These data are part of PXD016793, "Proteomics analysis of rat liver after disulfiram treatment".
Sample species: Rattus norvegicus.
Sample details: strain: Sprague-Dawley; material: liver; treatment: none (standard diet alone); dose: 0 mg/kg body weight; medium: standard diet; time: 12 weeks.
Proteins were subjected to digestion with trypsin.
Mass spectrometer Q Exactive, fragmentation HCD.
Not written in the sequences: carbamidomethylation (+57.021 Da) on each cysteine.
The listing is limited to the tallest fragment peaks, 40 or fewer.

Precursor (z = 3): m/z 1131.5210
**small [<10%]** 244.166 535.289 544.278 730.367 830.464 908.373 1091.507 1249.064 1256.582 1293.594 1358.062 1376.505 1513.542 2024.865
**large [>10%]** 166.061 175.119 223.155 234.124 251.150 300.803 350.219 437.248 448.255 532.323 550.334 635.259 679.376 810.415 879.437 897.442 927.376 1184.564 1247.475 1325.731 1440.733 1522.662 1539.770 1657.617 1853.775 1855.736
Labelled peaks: y1+ +R (175.12) | y5+ (635.26) | y7+ +CI (908.37) | y10+ +DSH (1247.48) | y11+ +E (1376.51) | y14+ +GSH (1657.62) | y16+ +PV (1853.78) | y16++ (927.38) | b2+ +IH (251.15) | b3+ +V (350.22) | b4+ +S (437.25) | b5+ +L (550.33) | b6+ +E (679.38) | b7+ +M (810.42) | b8+ +S (897.44) | b11+ +PDF (1256.58) | b13+ +LA (1440.73) | b14+ +V (1539.77) | b5-H2O+ (532.32) | b8-H2O+ (879.44) | b10-H2O+ (1091.51) | a2+ (223.16) | int(PDFLA) (544.28)
Putative IDs:
#1 IHVSLEMSPDFLAVPVGSHEDSHCICGNER	very high, 99%
Modified residues: only the fixed ones | Calculated monoisotopic mass: 3391.5384 Da | Precursor mass error: +0.8 ppm | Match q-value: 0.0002 | Neutral mass: 3391.541 Da | Order taken from the database: I1-H2, P9-F11, L12-A13, P15-V16, G17-H19, D21-H23, C24-I25, C26-E29